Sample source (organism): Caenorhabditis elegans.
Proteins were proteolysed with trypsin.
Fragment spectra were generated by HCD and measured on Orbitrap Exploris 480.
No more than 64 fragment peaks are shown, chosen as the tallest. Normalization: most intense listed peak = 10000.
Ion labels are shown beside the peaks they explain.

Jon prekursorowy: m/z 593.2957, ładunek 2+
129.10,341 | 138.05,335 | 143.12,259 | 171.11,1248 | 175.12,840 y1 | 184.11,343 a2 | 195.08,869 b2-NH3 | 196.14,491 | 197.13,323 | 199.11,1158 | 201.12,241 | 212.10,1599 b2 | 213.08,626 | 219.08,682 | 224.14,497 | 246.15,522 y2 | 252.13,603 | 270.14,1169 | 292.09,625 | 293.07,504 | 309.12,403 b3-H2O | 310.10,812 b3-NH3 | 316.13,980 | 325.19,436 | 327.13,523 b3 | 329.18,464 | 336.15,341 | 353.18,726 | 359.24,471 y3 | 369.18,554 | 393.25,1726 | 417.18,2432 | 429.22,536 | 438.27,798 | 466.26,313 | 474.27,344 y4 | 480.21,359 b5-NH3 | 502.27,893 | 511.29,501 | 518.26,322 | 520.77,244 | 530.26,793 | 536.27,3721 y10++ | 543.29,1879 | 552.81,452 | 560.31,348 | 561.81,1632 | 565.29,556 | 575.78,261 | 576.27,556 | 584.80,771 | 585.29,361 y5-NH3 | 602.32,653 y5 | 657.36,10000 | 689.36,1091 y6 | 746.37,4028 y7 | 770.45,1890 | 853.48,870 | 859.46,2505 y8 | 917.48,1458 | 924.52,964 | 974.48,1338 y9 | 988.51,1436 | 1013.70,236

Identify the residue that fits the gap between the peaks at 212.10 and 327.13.
Gap: 115.03 | Match: aspartate (D) | Residue mass: 115.03

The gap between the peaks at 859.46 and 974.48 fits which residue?
The spacing of 115.02 matches aspartate (D), whose residue mass is 115.03.

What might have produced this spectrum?
NPDLGSQDLAR, probability 99%

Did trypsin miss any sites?
Missed sites: 0.

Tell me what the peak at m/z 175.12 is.
It is y1 at m/z 175.12: the last residue (R), charge 1+.

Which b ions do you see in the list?
b2 and b3.

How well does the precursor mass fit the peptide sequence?
We calculate m/z 593.2966, so the error is -1.4 ppm.